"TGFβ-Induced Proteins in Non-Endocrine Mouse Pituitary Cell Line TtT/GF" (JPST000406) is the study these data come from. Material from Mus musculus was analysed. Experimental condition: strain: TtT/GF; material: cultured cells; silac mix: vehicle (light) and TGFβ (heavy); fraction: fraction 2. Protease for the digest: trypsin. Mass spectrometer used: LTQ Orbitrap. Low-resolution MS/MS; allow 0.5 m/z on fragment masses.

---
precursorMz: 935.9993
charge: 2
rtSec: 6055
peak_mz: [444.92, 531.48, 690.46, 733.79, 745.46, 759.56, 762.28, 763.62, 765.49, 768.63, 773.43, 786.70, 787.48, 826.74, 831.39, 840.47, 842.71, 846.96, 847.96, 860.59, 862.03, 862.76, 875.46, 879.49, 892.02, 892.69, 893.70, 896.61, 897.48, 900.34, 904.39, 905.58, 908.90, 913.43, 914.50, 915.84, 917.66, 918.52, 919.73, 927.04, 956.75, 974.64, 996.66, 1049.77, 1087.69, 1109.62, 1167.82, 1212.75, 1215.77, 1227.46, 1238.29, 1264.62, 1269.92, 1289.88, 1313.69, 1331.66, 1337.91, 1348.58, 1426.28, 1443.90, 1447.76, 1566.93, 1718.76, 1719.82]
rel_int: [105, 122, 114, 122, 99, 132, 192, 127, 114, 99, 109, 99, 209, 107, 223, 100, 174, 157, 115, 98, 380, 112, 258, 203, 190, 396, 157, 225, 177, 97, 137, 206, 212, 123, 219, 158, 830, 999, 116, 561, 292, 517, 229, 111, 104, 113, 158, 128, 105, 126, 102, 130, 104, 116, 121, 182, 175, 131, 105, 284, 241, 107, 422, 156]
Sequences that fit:
1) LGFSEVELVQM(ox)VVDGVK(+6) (99%)
Modified residues: oxidation on M11 and a heavy SILAC label on K17 | Molecular formula: C77[13C]6H137N19O27S | Precursor mass error: -0.7 ppm | Cleavages seen: 7 of 16 | Protein match: Creatine kinase B-type (Ckb, Q04447) | Residues: 342-358
Peak identities: 762.28 -> b7; 875.46 -> b8; 879.49 -> y16²⁺ or y8-H2O; 927.04 -> precursor-H2O²⁺; 974.64 -> b9; 996.66 -> y9; 1109.62 -> y10; 1331.66 -> b12-NH3; 1337.91 -> y12; 1348.58 -> b12; 1447.76 -> b13; 1718.76 -> b16; 1719.82 -> b16 M+1